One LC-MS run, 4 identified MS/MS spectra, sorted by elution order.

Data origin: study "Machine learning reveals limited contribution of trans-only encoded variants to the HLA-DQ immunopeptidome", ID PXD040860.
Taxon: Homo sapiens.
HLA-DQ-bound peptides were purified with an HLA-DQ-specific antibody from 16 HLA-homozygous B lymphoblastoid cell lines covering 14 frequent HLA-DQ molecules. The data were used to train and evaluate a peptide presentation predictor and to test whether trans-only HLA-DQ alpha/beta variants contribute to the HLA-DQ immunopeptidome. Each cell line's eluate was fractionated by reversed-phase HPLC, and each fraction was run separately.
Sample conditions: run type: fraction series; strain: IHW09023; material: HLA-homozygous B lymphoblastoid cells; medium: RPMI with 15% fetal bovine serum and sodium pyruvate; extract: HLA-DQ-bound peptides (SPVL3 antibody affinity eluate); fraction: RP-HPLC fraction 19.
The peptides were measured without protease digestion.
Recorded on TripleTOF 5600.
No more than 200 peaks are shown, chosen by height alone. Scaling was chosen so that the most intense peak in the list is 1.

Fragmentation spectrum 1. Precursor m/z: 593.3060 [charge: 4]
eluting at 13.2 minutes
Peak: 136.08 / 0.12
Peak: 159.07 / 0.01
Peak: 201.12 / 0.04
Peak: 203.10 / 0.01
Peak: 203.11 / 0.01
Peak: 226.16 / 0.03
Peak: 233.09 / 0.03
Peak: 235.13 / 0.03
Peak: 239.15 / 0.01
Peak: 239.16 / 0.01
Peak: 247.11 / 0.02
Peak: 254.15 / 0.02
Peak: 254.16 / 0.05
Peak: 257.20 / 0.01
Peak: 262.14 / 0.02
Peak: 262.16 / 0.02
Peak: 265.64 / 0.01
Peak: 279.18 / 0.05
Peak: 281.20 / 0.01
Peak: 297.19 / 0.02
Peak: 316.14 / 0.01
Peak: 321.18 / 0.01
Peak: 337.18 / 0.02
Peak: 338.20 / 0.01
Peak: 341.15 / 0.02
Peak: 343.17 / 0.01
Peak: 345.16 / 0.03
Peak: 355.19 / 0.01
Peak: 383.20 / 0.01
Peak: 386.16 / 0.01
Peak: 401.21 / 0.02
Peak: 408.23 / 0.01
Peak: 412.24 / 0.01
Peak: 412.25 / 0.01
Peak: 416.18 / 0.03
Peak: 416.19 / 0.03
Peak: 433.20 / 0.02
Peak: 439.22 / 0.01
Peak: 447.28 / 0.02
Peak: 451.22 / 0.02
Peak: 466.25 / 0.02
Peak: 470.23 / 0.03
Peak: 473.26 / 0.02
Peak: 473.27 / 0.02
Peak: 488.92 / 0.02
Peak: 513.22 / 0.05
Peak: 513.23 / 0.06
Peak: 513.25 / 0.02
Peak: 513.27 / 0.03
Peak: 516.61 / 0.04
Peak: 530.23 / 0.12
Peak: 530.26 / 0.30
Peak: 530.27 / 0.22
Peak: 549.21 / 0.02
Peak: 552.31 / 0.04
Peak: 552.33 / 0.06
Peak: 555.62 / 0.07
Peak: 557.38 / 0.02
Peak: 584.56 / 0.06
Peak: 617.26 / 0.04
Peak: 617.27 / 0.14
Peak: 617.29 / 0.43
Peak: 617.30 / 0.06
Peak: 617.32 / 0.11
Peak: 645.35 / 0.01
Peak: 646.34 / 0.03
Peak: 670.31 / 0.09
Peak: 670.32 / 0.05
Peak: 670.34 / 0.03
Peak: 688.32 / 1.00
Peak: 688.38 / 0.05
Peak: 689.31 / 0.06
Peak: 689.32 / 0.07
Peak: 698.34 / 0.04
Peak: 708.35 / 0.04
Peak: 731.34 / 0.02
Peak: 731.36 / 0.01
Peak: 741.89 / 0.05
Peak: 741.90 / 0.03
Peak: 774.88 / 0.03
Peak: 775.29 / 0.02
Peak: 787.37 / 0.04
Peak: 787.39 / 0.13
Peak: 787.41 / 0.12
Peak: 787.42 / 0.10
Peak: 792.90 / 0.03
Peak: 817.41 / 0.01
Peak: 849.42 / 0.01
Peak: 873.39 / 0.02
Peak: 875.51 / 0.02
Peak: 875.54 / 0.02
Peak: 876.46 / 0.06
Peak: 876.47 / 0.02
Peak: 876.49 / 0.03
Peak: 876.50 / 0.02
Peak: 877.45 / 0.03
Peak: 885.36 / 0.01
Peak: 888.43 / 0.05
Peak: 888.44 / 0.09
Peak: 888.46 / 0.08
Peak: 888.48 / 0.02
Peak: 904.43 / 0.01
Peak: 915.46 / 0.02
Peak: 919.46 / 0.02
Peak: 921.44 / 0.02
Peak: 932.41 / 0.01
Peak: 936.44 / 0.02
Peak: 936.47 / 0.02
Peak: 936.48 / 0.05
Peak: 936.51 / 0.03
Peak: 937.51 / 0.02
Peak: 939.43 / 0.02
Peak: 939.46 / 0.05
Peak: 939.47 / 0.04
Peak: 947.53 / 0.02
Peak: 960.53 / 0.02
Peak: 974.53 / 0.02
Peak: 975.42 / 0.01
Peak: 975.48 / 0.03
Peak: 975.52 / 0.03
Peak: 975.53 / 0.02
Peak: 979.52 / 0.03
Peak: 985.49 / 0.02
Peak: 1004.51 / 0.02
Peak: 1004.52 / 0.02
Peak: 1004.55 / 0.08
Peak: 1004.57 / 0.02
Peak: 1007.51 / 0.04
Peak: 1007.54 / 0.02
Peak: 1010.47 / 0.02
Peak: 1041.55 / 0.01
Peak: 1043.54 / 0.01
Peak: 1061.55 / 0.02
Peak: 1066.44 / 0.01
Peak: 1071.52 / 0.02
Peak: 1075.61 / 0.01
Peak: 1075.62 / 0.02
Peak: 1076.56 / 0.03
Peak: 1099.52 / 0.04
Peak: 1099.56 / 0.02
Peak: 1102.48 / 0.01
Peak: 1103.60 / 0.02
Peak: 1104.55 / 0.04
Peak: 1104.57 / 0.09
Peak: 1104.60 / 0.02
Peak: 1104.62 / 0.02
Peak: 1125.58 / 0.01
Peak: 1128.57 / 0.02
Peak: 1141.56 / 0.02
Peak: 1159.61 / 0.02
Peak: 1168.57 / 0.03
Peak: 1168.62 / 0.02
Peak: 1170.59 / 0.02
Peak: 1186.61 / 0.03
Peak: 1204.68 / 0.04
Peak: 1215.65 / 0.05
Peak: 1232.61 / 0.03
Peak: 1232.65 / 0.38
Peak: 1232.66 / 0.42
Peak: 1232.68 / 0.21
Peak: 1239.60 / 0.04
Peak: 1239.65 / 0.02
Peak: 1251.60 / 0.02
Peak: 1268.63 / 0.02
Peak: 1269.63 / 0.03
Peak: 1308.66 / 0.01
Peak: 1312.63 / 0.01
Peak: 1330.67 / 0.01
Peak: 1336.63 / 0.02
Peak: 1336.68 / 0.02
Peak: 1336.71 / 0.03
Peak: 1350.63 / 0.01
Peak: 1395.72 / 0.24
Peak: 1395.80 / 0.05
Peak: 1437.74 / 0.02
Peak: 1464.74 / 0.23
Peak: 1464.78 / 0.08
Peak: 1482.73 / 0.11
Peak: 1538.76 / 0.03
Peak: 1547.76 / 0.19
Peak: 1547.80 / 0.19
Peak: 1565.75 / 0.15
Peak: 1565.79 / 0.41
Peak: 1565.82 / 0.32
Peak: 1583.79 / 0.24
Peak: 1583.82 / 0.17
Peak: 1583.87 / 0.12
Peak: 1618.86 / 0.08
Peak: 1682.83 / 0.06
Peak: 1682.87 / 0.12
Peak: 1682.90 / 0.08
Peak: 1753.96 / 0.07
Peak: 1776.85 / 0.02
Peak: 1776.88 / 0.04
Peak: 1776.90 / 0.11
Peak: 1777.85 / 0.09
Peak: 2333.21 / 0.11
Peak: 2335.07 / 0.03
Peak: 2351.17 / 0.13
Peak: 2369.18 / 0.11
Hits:
- KPAPPREVEVEYSTVASPREE - 99%
Precursor neutral mass: 2369.195 Da; Stretches of unproven order: K1-A3, P4-V8, R19-E21
Assigned peaks: imm(Y) = 136.08 | internal TV = 201.12 | internal PR-CO = 226.16 | internal PR = 254.16 | b3-H2O = 279.18 | b3 = 297.19 | internal VASP = 355.19 | internal PRE = 383.20 | y3-NH3 = 416.18 | y3 = 433.20 | internal YSTV = 451.22 | internal SPRE = 470.23 | b5-H2O = 473.27 | y4-NH3 = 513.23 | y4 = 530.26 | b10++ = 552.31 | y5 = 617.29 | y6-H2O = 670.32 | y6 = 688.32 | y6 13C = 689.32 | b12++ = 698.34 | b13++ = 741.89 | y7 = 787.39 | b8 = 875.51 | y8 = 888.44 | y9 = 975.48 | b9 = 1004.55 | a10 = 1075.62 | b10 = 1103.60 | b10 13C = 1104.60 | a11 = 1204.68 | b11-NH3 = 1215.65 | b11 = 1232.66 | b12 = 1395.72 | b13-H2O = 1464.74 | b13 = 1482.73 | b14-H2O = 1565.79 | b14 = 1583.82 | b15 = 1682.87 | b16 = 1753.96

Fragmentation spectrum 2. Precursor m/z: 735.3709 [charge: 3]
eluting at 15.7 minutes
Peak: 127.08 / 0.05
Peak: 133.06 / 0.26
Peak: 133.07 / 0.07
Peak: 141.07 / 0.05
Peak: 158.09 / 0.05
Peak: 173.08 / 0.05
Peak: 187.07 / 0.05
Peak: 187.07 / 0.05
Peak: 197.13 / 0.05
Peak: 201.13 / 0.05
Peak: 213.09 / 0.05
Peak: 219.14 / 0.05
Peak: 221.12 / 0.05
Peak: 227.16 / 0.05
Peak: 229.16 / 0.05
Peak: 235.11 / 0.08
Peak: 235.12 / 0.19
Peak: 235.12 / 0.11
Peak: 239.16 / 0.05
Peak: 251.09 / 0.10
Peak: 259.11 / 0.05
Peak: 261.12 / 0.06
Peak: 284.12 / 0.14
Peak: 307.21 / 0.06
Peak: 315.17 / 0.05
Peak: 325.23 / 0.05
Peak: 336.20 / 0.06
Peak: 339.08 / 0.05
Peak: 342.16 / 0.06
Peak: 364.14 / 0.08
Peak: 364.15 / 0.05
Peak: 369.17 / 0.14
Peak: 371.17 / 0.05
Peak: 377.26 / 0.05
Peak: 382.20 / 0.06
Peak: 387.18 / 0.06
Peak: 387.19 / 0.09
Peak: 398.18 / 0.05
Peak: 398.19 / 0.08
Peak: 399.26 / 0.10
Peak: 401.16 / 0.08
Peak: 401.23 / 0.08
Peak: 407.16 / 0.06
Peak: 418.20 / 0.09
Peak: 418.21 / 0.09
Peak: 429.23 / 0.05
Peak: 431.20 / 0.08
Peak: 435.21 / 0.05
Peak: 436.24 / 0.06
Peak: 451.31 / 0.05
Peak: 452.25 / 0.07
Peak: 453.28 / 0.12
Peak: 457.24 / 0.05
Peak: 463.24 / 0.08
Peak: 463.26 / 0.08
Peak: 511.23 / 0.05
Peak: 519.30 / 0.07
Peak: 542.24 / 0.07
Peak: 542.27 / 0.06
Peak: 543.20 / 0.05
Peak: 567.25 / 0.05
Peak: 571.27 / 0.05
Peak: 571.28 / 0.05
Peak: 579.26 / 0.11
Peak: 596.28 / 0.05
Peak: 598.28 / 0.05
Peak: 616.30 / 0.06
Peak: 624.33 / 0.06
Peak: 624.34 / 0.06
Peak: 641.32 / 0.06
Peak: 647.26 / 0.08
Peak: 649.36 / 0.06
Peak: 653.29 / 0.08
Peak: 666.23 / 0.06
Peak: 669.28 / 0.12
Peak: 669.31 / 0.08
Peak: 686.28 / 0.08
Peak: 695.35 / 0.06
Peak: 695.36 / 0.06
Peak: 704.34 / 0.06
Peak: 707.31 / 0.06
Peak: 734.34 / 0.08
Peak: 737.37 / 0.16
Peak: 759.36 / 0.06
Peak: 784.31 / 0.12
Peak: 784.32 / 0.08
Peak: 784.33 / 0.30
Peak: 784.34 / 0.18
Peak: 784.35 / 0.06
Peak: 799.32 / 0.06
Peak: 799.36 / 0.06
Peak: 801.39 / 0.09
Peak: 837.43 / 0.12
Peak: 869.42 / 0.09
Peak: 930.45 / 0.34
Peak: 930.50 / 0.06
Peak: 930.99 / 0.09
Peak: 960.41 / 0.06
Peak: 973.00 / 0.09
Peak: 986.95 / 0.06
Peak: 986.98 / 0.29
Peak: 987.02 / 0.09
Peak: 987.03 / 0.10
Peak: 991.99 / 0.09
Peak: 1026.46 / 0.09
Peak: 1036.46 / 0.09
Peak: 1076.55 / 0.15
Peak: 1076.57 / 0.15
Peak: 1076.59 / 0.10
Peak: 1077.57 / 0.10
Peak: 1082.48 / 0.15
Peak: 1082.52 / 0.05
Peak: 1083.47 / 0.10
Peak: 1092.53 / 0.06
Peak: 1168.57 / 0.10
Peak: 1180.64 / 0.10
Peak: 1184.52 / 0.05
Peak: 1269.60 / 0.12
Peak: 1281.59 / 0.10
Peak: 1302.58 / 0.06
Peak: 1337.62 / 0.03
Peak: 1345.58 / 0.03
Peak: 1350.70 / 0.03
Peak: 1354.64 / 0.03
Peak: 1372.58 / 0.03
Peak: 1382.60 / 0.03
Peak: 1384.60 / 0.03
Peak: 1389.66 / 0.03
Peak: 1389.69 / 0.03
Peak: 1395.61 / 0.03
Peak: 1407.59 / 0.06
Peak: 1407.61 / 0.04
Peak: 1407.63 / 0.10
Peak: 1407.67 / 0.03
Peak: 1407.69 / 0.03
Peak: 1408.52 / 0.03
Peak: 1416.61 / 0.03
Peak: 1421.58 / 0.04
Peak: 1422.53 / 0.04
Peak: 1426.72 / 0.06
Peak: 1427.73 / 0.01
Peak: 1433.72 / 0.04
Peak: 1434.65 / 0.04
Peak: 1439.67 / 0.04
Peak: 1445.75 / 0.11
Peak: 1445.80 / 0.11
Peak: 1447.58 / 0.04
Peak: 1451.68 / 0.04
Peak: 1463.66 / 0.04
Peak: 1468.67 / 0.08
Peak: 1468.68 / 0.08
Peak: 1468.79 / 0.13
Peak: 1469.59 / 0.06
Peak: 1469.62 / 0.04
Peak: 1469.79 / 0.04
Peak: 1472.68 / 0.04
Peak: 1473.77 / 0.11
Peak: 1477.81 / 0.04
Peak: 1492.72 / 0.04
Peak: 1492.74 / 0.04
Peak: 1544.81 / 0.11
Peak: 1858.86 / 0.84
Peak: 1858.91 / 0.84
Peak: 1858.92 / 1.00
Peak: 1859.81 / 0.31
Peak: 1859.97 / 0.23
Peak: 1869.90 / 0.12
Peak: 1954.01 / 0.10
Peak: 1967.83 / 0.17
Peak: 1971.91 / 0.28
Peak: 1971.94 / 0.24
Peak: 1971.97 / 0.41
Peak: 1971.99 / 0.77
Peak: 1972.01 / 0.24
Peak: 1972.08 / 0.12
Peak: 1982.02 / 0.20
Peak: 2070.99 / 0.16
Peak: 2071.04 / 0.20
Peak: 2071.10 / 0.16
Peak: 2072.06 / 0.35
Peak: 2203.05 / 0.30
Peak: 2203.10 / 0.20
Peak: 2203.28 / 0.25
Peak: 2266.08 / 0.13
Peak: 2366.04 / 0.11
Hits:
- KPVQPSGPEGVPHYAEADIVN - 90%
Precursor neutral mass: 2203.091 Da; Stretches of unproven order: K1-V3, P5-S6, G7-P8, E9-V11, P12-Y14, A17-D18
Assigned peaks: y1 = 133.06 | b3-H2O = 307.21 | b3 = 325.23 | b4-NH3 = 436.24 | b9-NH3++ = 452.25 | b4 = 453.28 | y13++ = 707.31 | b14++ = 737.37 | y15++ = 784.35 | b16++ = 837.43 | b18++ = 930.45 | b19++ = 986.98 | b11 = 1076.57 | b11 13C = 1077.57 | y13-H2O = 1395.61 | a14 = 1445.75 | b14 = 1473.77 | y14-H2O = 1492.72 | b15 = 1544.81 | b20 = 2072.06

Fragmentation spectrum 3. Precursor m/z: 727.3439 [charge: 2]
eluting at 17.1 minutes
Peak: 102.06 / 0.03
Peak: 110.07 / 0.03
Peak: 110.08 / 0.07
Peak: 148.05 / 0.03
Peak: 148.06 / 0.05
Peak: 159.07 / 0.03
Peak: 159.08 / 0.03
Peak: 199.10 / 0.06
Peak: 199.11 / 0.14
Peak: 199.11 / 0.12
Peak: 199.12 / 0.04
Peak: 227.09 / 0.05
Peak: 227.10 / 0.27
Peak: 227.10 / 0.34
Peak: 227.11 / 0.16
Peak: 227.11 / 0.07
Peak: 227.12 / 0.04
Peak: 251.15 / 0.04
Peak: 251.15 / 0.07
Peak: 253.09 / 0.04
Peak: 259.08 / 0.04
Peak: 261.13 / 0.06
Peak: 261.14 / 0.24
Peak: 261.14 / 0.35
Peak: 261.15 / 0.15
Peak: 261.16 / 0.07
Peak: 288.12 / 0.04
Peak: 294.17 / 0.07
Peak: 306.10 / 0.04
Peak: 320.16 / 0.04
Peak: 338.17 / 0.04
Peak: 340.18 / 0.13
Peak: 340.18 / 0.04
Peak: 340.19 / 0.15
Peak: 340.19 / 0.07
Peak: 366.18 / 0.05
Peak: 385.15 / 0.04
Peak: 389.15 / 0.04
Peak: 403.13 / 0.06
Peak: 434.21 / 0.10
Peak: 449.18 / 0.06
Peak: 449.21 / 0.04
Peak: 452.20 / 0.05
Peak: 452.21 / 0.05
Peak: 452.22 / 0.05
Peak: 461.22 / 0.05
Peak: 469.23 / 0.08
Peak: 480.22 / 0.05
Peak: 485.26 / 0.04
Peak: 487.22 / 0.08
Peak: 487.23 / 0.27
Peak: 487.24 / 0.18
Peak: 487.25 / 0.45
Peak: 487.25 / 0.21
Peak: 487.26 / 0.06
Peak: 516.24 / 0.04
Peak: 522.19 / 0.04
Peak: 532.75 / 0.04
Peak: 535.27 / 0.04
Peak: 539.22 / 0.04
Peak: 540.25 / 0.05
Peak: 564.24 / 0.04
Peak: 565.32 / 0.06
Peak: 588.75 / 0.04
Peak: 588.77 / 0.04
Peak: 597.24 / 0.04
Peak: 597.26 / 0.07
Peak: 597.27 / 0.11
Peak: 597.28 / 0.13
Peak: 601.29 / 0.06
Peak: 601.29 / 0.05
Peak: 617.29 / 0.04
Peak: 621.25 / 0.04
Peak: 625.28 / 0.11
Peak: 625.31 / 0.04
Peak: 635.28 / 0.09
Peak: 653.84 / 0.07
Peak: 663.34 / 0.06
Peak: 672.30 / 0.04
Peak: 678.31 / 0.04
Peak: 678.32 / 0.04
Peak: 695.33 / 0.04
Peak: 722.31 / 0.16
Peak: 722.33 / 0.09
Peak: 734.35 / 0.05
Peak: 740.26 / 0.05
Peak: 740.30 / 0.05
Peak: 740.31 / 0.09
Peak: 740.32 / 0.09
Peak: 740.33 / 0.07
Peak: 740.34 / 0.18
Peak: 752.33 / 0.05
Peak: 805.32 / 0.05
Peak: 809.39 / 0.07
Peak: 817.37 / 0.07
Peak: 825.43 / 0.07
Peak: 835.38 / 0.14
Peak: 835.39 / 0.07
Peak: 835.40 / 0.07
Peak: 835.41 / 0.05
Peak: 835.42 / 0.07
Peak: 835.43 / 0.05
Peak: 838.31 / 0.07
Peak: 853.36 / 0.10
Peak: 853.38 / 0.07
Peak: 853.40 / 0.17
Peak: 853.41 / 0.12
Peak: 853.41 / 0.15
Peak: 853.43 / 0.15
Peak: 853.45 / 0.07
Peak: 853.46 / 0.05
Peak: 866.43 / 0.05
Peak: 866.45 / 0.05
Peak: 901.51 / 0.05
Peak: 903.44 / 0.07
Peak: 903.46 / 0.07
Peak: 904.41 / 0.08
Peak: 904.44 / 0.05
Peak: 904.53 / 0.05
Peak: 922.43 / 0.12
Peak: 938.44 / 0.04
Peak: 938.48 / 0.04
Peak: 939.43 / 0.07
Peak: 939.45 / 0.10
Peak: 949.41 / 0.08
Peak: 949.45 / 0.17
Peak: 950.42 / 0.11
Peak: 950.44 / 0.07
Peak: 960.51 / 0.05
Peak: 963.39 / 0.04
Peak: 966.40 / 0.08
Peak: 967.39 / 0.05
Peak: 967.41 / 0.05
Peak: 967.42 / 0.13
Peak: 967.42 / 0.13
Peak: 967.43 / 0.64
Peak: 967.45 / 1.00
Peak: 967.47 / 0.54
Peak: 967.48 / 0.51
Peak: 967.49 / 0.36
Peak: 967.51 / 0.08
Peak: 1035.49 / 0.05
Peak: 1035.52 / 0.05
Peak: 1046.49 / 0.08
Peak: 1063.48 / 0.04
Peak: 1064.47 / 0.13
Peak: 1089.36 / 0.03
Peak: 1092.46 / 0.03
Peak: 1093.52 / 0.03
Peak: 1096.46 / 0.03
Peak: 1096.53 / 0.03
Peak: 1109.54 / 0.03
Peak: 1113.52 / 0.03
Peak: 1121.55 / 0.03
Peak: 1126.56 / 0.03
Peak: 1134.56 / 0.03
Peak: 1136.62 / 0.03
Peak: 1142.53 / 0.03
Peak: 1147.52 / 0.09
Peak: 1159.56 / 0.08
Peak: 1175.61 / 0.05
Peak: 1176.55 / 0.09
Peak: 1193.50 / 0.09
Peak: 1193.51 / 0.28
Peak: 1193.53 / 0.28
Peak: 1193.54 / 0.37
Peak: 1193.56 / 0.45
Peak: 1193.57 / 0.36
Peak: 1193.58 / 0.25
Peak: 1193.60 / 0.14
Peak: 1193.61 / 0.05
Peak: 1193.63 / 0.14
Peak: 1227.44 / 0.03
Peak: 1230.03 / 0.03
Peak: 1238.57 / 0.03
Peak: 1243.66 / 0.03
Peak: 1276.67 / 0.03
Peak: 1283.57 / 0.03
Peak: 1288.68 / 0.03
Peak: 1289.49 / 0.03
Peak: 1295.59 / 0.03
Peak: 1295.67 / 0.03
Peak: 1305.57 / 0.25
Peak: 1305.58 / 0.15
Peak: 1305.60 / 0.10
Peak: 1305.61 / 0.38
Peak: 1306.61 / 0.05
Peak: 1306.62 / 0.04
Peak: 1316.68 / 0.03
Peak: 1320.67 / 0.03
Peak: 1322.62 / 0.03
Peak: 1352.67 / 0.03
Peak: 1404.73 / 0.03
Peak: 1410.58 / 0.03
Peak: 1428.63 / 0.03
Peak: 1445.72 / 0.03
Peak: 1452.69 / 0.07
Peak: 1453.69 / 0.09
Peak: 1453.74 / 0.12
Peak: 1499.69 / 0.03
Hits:
- TGEDIHSLNPELE - 99%
Precursor neutral mass: 1452.673 Da; Stretches of unproven order: H6-S7
Assigned peaks: imm(E) = 102.06 | imm(H) = 110.07 | y1 = 148.06 | b2 = 159.07 | y2 = 261.14 | b3 = 288.12 | internal PEL = 340.19 | internal DIH = 366.18 | b4-H2O = 385.15 | b4 = 403.13 | internal HSLN = 452.22 | y8-NH3++ = 461.22 | y4-H2O = 469.23 | y4 = 487.24 | b5 = 516.24 | b10++ = 532.75 | b11-NH3++ = 588.75 | b11++ = 597.27 | y5 = 601.29 | b6-H2O = 635.28 | b12++ = 653.84 | b7-H2O = 722.31 | b7 = 740.32 | b8-H2O = 835.39 | b8 = 853.41 | y8 = 938.44 | a9 = 939.45 | b9-H2O = 949.45 | b9-NH3 = 950.42 | b9-H2O 13C = 950.44 | b9 = 967.45 | b10-H2O = 1046.49 | b10 = 1064.47 | b11-NH3 = 1176.55 | b11 = 1193.54 | y11 = 1295.59 | y12 = 1352.67 | precursor = 1453.69

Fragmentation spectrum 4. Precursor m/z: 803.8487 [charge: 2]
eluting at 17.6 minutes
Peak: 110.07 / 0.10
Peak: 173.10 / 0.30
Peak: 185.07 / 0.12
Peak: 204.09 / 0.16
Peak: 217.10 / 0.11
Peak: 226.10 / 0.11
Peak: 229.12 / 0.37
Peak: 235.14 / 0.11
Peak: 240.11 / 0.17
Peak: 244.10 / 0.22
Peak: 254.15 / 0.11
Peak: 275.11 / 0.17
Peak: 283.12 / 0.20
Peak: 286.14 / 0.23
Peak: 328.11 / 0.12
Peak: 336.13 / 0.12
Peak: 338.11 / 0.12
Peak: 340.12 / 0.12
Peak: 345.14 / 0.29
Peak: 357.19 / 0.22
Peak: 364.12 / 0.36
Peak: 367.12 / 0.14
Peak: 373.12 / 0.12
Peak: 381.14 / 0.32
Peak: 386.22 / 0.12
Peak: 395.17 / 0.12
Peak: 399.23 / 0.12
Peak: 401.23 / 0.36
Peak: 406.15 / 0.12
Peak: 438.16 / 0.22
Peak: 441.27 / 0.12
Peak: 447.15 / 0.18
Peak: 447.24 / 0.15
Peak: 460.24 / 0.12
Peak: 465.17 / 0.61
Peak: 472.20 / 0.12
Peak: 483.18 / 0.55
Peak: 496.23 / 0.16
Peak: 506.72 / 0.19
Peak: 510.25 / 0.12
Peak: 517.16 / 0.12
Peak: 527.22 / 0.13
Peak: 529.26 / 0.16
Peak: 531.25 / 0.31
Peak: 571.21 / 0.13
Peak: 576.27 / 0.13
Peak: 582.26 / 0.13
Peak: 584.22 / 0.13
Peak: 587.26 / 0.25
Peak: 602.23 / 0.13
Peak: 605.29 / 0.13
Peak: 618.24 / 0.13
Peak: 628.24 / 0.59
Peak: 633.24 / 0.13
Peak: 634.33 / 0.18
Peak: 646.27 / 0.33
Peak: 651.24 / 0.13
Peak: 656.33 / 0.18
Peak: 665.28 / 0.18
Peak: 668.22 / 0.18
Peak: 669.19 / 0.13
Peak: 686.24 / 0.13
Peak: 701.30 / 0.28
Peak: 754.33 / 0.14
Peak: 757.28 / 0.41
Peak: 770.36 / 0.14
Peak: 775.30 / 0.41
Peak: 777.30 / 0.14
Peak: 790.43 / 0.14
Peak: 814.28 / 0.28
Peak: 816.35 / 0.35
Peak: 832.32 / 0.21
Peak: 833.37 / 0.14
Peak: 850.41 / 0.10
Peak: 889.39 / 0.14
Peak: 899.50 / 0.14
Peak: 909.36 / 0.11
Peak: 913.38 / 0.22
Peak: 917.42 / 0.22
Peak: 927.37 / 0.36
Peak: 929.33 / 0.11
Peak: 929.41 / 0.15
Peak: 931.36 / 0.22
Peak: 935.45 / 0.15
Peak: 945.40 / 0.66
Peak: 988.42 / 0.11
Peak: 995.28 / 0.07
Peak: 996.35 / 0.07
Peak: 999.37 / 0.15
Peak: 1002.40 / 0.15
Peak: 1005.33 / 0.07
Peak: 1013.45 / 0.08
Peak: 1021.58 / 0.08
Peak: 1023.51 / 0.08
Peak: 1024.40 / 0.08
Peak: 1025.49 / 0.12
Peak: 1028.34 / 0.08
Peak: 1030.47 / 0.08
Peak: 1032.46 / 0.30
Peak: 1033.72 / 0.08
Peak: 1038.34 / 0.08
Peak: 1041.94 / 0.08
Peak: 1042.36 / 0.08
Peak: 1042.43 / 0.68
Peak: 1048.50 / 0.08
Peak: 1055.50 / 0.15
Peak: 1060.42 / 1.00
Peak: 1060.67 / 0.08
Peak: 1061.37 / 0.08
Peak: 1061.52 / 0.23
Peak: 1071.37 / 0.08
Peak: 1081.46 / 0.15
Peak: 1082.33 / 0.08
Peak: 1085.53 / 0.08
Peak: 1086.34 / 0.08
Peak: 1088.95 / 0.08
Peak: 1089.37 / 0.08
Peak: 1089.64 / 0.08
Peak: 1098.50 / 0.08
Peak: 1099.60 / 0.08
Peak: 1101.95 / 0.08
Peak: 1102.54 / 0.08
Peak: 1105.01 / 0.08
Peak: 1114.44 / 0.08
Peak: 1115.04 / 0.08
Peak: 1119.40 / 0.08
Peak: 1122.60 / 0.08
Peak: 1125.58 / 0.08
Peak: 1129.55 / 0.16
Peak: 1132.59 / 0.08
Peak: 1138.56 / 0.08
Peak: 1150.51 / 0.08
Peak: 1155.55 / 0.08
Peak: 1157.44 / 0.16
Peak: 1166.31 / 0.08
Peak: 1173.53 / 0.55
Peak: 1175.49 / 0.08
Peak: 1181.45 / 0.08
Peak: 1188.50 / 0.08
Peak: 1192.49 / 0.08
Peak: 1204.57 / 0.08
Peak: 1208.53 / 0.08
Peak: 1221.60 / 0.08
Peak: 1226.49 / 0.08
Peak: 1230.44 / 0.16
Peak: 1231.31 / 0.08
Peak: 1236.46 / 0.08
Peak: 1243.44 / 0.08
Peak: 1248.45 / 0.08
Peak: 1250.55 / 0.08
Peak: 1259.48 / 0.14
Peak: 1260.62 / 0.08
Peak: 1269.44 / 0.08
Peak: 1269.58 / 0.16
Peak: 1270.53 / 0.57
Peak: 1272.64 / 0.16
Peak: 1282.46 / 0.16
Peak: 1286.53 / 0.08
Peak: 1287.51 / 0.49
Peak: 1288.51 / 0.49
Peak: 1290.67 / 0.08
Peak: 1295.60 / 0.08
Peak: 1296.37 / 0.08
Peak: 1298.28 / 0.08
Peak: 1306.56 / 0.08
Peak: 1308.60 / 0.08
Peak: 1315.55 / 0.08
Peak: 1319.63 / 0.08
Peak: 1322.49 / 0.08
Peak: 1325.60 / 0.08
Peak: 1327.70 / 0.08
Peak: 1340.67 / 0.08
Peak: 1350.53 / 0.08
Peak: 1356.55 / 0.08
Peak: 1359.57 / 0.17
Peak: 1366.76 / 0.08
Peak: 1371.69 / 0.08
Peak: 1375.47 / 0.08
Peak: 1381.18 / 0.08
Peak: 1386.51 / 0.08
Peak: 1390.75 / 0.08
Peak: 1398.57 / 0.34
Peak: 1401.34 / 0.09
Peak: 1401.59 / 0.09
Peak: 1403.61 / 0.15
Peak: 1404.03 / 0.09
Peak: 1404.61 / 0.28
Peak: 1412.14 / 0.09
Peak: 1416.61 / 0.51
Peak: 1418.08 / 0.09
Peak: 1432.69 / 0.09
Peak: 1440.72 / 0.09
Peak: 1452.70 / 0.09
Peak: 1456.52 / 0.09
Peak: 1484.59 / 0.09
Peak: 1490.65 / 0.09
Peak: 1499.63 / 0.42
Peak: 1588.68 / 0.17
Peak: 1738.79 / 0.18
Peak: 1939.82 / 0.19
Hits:
- EDHTYEGLDIDQTA - 99%
Precursor neutral mass: 1605.683 Da; Stretches of unproven order: E1-T4, D11-Q12, T13-A14
Assigned peaks: y2-H2O = 173.10 | internal LD = 229.12 | internal DQ = 244.10 | internal DQT = 345.14 | internal IDQ = 357.19 | b3-H2O = 364.12 | internal GLDI = 399.23 | b4-H2O = 465.17 | b4 = 483.18 | y5-H2O = 529.26 | b10++ = 587.26 | b5-H2O = 628.24 | b5 = 646.27 | b6-H2O = 757.28 | b6 = 775.30 | b7-H2O = 814.28 | b7 = 832.32 | b8-H2O = 927.37 | b8 = 945.40 | b9-H2O = 1042.43 | b9 = 1060.42 | b10 = 1173.53 | y11-NH3 = 1208.53 | b11-H2O = 1270.53 | b12-H2O = 1398.57 | b12 = 1416.61 | b13-H2O = 1499.63